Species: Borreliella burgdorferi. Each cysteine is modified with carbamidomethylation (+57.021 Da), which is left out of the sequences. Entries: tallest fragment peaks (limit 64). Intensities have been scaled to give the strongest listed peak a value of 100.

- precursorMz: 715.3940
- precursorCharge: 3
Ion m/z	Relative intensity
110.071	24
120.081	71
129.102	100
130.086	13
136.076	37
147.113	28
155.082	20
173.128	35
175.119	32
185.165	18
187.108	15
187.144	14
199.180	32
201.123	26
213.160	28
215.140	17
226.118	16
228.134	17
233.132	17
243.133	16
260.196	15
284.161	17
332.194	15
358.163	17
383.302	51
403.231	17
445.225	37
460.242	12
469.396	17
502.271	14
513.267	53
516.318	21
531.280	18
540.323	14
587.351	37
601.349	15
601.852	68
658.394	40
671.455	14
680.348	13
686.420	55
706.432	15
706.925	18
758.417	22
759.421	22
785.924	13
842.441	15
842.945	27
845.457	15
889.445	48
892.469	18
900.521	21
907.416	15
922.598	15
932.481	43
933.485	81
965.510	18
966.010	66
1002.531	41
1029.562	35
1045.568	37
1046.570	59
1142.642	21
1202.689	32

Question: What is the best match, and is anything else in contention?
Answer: M(ox)ISKEVNALLEDVVAIANAK 99%

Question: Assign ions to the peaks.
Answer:
ion	m/z
y1-H2O	129.102
y1-NH3	130.086
y1	147.113
y2-NH3	201.123
a2	233.132
b3-CH4SO	284.161
y3	332.194
internal LED	358.163
y4	403.231
b8(2+)	445.225
y5	516.318
y6	587.351
b12(2+)	680.348
y7	686.420
b8	889.445
y9	900.521
b9	1002.531
y10	1029.562
y11	1142.642

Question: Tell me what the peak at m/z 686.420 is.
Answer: m/z 686.420 corresponds to y7, i.e. the last 7 residues (VAIANAK), charge 1+.

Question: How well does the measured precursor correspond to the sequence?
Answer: Calc. m/z 715.3926, error +2.0 ppm.

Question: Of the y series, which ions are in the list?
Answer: y1, y3, y4, y5, y6, y7, y9, y10 and y11.